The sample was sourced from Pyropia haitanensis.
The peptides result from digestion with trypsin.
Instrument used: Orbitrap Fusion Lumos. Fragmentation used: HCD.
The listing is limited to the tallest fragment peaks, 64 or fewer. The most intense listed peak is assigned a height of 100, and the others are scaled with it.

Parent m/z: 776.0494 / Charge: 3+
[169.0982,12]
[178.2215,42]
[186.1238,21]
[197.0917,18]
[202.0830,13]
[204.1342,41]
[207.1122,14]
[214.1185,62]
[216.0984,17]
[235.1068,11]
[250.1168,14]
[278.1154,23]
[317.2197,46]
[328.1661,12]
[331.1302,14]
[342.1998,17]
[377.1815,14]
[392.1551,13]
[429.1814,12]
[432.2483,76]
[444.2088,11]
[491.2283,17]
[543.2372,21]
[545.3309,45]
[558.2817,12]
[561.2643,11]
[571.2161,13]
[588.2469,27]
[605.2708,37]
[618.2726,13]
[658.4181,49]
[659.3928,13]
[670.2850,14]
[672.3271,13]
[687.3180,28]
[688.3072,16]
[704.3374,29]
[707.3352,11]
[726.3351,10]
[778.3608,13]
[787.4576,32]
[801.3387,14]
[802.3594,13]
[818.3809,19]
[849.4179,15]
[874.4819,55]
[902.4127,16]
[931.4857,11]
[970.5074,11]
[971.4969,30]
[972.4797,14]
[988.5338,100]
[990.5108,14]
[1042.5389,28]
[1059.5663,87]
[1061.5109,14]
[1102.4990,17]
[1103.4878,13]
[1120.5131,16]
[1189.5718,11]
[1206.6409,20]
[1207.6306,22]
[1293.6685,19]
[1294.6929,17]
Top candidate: VNYNNVNTNSFANSELIDLGK
Conf.: 99%
Also possible: -
PTMs: none; Theoretical neutral mass: 2325.1237 Da; Matched intensity: 72%; Bond coverage: 17 of 20; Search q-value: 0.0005
Ion assignments:
[169.0982,12] <none>
[178.2215,42] <none>
[186.1238,21] <a2>
[197.0917,18] <b2-NH3>
[202.0830,13] <internal-NS>
[204.1342,41] <y2>
[207.1122,14] <internal-SF-CO>
[214.1185,62] <b2>
[216.0984,17] <internal-NT>
[235.1068,11] <internal-SF>
[250.1168,14] <internal-NY-CO>
[278.1154,23] <internal-NY>
[317.2197,46] <y3>
[328.1661,12] <none>
[331.1302,14] <none>
[342.1998,17] <none>
[377.1815,14] <b3>
[392.1551,13] <internal-NYN>
[429.1814,12] <none>
[432.2483,76] <y4>
[444.2088,11] <internal-NSEL>
[491.2283,17] <b4>
[543.2372,21] <none>
[545.3309,45] <y5>
[558.2817,12] <none>
[561.2643,11] <none>
[571.2161,13] <none>
[588.2469,27] <b5-NH3>
[605.2708,37] <b5>
[618.2726,13] <none>
[658.4181,49] <y6>
[659.3928,13] <none>
[670.2850,14] <none>
[672.3271,13] <none>
[687.3180,28] <b6-NH3>
[688.3072,16] <none>
[704.3374,29] <b6>
[707.3352,11] <none>
[726.3351,10] <none>
[778.3608,13] <none>
[787.4576,32] <y7>
[801.3387,14] <none>
[802.3594,13] <none>
[818.3809,19] <b7>
[849.4179,15] <none>
[874.4819,55] <y8>
[902.4127,16] <b8-NH3>
[931.4857,11] <none>
[970.5074,11] <y9-H2O>
[971.4969,30] <y9-NH3>
[972.4797,14] <none>
[988.5338,100] <y9>
[990.5108,14] <none>
[1042.5389,28] <y10-NH3>
[1059.5663,87] <y10>
[1061.5109,14] <none>
[1102.4990,17] <b10-H2O>
[1103.4878,13] <b10-NH3>
[1120.5131,16] <b10>
[1189.5718,11] <none>
[1206.6409,20] <y11>
[1207.6306,22] <none>
[1293.6685,19] <y12>
[1294.6929,17] <none>